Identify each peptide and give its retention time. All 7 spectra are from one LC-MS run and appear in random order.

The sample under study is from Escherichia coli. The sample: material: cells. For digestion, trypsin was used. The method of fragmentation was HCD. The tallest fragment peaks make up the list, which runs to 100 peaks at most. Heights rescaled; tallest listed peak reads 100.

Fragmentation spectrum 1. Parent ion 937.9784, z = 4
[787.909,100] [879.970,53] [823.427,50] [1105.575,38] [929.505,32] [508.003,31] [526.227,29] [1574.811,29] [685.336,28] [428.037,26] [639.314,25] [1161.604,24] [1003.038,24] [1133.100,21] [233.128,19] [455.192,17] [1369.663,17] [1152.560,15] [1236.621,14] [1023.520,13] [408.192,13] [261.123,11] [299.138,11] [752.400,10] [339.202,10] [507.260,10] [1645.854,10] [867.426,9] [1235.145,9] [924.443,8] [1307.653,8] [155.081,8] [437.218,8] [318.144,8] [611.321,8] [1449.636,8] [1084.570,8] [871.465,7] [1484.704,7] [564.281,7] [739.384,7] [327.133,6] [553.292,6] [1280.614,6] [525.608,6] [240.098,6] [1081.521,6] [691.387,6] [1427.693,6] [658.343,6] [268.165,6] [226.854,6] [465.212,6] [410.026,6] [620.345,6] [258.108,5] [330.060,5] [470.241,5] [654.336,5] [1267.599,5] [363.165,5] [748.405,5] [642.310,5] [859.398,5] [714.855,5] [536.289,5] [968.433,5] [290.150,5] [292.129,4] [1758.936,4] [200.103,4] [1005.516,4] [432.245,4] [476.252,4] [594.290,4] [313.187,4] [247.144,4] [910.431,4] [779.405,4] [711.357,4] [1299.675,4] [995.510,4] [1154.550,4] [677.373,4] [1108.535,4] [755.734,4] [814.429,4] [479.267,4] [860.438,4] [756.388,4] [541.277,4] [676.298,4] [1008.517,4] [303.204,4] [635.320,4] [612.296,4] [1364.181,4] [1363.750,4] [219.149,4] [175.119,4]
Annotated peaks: 303.204 (y3 +GVK); 432.245 (y4 +E); 658.343 (y6 +PE); 871.465 (y8 +GR); 1008.517 (y9 +H); 1105.575 (y10 +P); 553.292 (y10(2+)); 1236.621 (y11 +M); 1307.653 (y12 +A); 654.336 (y12(2+)); 739.384 (y14(2+) +GL); 1574.811 (y15 +P); 787.909 (y15(2+)); 525.608 (y15(3+)); 1645.854 (y16 +A); 823.427 (y16(2+)); 1758.936 (y17 +I); 879.970 (y17(2+)); 929.505 (y18(2+) +V); 1003.038 (y19(2+) +F); 1084.570 (y20(2+) +Y); 1133.100 (y21(2+) +P); 755.734 (y21(3+)); 1161.604 (y22(2+) +G); 1235.145 (y23(2+) +F); 327.133 (b2 +YY); 455.192 (b3 +Q); 526.227 (b4 +A); 639.314 (b5 +I); 752.400 (b6 +L); 867.426 (b7 +D); 924.443 (b8 +G); 1023.520 (b9 +V); 1152.560 (b10 +E); 1280.614 (b11 +Q); 1427.693 (b12 +F); 1484.704 (b13 +G); 779.405 (y15-NH3(2+)); 1005.516 (b9-H2O); 299.138 (a2); 611.321 (a5); 155.081 (int GP); 200.103 (int QA); 219.149 (int FV-CO); 233.128 (int PY-CO); 240.098 (int EQ-H2O); 247.144 (int FV); 258.108 (int EQ); 261.123 (int PY); 268.165 (int PGL); 292.129 (int YQ); 313.187 (int QAI); 318.144 (int GPY); 339.202 (int IAPG); 363.165 (int YQA); 408.192 (int PYF); 465.212 (int FGPY); 470.241 (int PGLAM); 476.252 (int YQAI); 507.260 (int PYFV); 620.345 (int PYFVI); 691.387 (int PYFVIA)
Possible sequences:
1. YYQAILDGVEQFGPYFVIAPGLAMPHGRPEEGVK [0.99]
Retention time: 113.2 min

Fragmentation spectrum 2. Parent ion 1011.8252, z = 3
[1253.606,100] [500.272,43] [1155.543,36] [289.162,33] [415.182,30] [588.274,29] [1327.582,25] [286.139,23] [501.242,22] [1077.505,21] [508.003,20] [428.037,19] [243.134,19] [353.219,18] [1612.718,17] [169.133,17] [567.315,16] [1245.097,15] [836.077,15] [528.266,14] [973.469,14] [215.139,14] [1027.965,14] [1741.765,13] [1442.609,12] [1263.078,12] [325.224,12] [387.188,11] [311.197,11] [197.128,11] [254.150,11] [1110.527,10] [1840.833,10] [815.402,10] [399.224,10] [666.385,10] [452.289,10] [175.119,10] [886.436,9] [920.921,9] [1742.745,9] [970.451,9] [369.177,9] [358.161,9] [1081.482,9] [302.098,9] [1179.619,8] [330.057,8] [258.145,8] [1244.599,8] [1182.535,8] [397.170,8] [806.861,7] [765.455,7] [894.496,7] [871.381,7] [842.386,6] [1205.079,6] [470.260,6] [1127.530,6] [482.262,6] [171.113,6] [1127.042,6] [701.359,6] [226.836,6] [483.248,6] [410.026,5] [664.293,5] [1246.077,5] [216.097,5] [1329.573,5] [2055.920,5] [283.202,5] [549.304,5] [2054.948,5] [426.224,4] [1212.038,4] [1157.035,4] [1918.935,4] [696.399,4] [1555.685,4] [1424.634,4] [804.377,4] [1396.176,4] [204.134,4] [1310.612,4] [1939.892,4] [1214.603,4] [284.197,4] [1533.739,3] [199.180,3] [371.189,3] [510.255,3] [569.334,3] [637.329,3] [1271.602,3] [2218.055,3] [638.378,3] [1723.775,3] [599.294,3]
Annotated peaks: 175.119 (y1 +R); 289.162 (y2 +N); 501.242 (y4 +PD); 588.274 (y5 +S); 701.359 (y6 +I); 815.402 (y7 +N); 886.436 (y8 +A); 973.469 (y9 +S); 1110.527 (y10 +H); 1327.582 (y12 +GC[+57.0215]); 664.293 (y12(2+)); 1442.609 (y13 +D); 1555.685 (y14 +L); 1612.718 (y15 +G); 806.861 (y15(2+)); 1741.765 (y16 +E); 871.381 (y16(2+)); 1840.833 (y17 +V); 920.921 (y17(2+)); 1939.892 (y18 +V); 970.451 (y18(2+)); 1027.965 (y19(2+) +D); 1077.505 (y20(2+) +V); 1127.042 (y21(2+) +V); 1155.543 (y22(2+) +G); 1205.079 (y23(2+) +V); 1253.606 (y24(2+) +P); 1396.176 (y27(2+) +DGL); 243.134 (b2 +LE); 358.161 (b3 +D); 415.182 (b4 +G); 528.266 (b5 +L); 1244.599 (y24-H2O(2+)); 1245.097 (y24-NH3(2+)); 397.170 (b4-H2O); 510.255 (b5-H2O); 1214.603 (b24-H2O(2+)); 215.139 (a2); 387.188 (a4); 500.272 (a5); 169.133 (int PV-CO); 171.113 (int GL); 197.128 (int PV); 254.150 (int PVG); 286.139 (int DGL); 302.098 (int EDG); 353.219 (int PVGV); 399.224 (int VEGL); 452.289 (int PVGVV); 567.315 (int PVGVVD)
Possible sequences:
1. LEDGLPVGVVDVVEGLDGC[+57.0215]HSANISPDNR [0.99]
Retention time: 112.5 min

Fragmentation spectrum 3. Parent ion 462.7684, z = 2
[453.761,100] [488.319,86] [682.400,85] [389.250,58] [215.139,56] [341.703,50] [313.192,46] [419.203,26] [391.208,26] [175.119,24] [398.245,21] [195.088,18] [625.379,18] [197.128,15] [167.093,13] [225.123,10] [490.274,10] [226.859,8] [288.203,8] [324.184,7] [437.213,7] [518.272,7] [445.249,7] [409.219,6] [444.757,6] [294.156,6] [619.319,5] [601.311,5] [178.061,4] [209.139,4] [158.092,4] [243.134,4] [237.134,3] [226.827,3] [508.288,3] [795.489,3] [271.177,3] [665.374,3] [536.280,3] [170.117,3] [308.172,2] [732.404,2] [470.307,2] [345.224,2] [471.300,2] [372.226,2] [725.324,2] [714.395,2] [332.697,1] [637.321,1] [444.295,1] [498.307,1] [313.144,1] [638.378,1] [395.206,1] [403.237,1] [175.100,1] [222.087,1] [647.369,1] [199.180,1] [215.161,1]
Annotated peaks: 175.119 (y1 +R); 288.203 (y2 +L); 389.250 (y3 +T); 488.319 (y4 +V); 625.379 (y5 +H); 313.192 (y5(2+)); 682.400 (y6 +G); 341.703 (y6(2+)); 795.489 (y7 +L); 398.245 (y7(2+)); 243.134 (b2 +EL); 437.213 (b4 +GH); 536.280 (b5 +V); 158.092 (y1-NH3); 271.177 (y2-NH3); 372.226 (y3-NH3); 470.307 (y4-H2O); 665.374 (y6-NH3); 332.697 (y6-H2O(2+)); 225.123 (b2-H2O); 419.203 (b4-H2O); 518.272 (b5-H2O); 619.319 (b6-H2O); 732.404 (b7-H2O); 215.139 (a2); 409.219 (a4); 508.288 (a5); 453.761 (precursor-H2O(2+)); 167.093 (int GH-CO); 195.088 (int GH); 209.139 (int HV-CO); 237.134 (int HV); 294.156 (int GHV); 308.172 (int LGH); 395.206 (int GHVT)
Possible sequences:
1. ELGHVTLR [0.99]
Retention time: 36.0 min

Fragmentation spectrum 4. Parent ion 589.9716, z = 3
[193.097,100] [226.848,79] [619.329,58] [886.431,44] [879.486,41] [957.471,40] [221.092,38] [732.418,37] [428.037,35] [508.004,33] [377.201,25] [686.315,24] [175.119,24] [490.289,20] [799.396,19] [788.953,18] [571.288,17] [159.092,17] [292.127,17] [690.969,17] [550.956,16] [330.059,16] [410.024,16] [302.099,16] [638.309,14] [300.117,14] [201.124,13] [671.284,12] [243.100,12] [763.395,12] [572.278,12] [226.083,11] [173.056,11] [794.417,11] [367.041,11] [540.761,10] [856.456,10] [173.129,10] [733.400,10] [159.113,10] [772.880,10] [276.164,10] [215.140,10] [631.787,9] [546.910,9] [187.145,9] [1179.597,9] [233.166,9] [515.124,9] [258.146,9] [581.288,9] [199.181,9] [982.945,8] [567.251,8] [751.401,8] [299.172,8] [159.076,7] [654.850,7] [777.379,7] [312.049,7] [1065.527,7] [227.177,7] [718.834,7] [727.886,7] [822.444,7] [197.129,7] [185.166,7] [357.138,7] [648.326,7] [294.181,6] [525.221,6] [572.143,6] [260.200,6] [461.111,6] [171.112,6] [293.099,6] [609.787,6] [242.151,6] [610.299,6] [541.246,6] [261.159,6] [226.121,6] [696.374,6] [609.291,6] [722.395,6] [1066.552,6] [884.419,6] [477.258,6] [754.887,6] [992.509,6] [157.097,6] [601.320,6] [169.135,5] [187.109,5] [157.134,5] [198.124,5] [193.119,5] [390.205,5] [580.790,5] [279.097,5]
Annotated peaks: 377.201 (y3 +TEK); 490.289 (y4 +I); 619.329 (y5 +E); 732.418 (y6 +I); 879.486 (y7 +F); 1065.527 (y9 +GE); 1179.597 (y10 +N); 727.886 (y12(2+) +FK); 763.395 (y13(2+) +A); 258.146 (y2-H2O); 601.320 (y5-H2O); 581.288 (y10-H2O(2+)); 754.887 (y13-NH3(2+)); 226.083 (b2-NH3); 571.288 (b5-H2O); 572.278 (b5-NH3); 686.315 (b6-NH3); 390.205 (int EFI)
Possible sequences:
1. NQAFKNGEFIEITEK [0.99]
Retention time: 69.7 min

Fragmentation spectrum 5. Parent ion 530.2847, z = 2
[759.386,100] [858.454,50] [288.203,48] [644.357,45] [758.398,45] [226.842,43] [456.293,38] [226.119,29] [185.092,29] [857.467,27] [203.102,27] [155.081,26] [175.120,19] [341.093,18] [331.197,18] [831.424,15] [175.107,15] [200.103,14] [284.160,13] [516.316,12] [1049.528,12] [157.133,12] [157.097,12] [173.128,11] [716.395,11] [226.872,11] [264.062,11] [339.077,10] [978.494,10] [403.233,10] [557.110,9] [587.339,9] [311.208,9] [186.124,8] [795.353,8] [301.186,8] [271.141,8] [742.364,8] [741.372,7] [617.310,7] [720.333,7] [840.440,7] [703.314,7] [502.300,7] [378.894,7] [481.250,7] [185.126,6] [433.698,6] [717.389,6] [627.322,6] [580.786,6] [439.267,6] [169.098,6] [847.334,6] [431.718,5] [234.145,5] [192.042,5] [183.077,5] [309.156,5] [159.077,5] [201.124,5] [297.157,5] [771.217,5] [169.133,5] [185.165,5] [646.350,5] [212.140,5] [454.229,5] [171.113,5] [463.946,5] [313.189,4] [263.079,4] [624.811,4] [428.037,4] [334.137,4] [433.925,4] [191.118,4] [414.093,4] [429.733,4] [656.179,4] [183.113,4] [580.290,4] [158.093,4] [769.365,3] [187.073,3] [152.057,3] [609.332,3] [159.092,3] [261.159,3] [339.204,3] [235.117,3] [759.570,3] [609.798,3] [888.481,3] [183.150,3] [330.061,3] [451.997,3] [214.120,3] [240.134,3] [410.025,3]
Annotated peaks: 175.120 (y1 +R); 288.203 (y2 +L); 456.293 (y4 +PA); 587.339 (y5 +M); 644.357 (y6 +G); 758.398 (y7 +N); 857.467 (y8 +V); 203.102 (b2 +TT); 158.093 (y1-NH3); 439.267 (y4-NH3); 627.322 (y6-NH3); 741.372 (y7-NH3); 840.440 (y8-NH3); 185.092 (b2-H2O); 284.160 (b3-H2O); 175.107 (a2); 271.141 (int VNG)
Possible sequences:
1. TTVNGMPALR [0.99]
Apparently also in the isolation window: GPAIAQAFDAEGKPSK (3+), giving 155.081 (b2); 226.119 (b3); 234.145 (y2); 331.197 (y3); 339.204 (b4); 516.316 (y5); 609.332 (b7); 716.395 (y7); 831.424 (y8); 978.494 (y9); 1049.528 (y10)
Retention time: 53.1 min

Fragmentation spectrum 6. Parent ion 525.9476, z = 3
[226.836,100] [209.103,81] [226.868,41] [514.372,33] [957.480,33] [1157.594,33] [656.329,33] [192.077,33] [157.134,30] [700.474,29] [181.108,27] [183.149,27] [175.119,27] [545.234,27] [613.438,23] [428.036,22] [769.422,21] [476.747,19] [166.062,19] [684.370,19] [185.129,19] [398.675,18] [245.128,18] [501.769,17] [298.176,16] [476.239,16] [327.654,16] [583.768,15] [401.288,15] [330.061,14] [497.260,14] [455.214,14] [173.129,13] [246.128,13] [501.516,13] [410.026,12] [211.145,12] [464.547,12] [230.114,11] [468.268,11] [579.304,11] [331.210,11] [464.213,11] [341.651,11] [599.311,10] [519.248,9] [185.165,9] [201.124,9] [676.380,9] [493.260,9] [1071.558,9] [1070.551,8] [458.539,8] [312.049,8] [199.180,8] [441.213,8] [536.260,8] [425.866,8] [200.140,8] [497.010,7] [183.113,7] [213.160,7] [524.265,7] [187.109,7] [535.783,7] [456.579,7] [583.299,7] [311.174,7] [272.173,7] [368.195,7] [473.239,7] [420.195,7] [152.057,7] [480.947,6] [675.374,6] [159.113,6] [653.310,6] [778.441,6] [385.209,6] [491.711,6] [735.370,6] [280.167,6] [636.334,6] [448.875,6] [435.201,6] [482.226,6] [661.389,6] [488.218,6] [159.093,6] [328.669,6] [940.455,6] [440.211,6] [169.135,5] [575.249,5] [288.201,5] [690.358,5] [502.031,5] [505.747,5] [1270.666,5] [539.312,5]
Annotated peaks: 175.119 (y1 +R); 331.210 (y3 +GV); 468.268 (y4 +H); 599.311 (y5 +M); 656.329 (y6 +G); 328.669 (y6(2+)); 769.422 (y7 +L); 385.209 (y7(2+)); 957.480 (y9 +GM); 1070.551 (y10 +L); 535.783 (y10(2+)); 1157.594 (y11 +S); 579.304 (y11(2+)); 1270.666 (y12 +L); 684.370 (y13(2+) +P); 456.579 (y13(3+)); 209.103 (b2 +AH); 676.380 (b7); 940.455 (y9-NH3); 181.108 (a2); 280.167 (int PLS-H2O); 298.176 (int PLS); 1071.558 (y10 iso1)
Possible sequences:
1. AHPLSLGMLGMHGVR [0.99]
Retention time: 77.3 min

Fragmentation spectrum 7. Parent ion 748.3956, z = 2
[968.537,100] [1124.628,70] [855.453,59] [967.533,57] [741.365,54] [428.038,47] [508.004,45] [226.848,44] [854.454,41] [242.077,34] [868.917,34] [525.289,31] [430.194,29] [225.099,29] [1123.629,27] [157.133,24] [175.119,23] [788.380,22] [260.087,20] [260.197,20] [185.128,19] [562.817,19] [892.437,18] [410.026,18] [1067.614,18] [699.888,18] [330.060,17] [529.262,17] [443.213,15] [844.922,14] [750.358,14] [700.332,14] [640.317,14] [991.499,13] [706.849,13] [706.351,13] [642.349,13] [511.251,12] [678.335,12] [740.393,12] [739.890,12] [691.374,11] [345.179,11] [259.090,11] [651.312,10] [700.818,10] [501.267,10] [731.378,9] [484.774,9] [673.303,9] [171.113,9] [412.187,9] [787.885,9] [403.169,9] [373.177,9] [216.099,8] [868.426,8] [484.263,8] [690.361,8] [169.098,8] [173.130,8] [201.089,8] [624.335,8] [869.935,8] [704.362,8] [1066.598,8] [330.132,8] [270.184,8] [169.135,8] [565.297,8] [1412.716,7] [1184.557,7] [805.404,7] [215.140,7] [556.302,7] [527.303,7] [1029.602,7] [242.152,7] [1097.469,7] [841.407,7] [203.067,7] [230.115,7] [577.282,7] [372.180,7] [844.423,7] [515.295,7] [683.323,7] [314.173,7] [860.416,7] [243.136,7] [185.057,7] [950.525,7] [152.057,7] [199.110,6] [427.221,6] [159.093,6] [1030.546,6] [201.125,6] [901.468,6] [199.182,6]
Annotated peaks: 175.119 (y1 +R); 525.289 (y4 +HNV); 640.317 (y5 +D); 741.365 (y6 +T); 854.454 (y7 +I); 967.533 (y8 +L); 484.263 (y8(2+)); 1066.598 (y9 +V); 1123.629 (y10 +G); 203.067 (b2 +DS); 260.087 (b3 +G); 373.177 (b4 +L); 430.194 (b5 +G); 529.262 (b6 +V); 642.349 (b7 +L); 185.057 (b2-H2O); 242.077 (b3-H2O); 412.187 (b5-H2O); 511.251 (b6-H2O); 624.335 (b7-H2O); 345.179 (a4); 501.267 (a6); 739.890 (precursor-NH3(2+)); 270.184 (int LGV); 740.393 (precursor-NH3(2+) iso1)
Possible sequences:
1. DSGLGVLITDHNVR [0.99]
Retention time: 74.3 min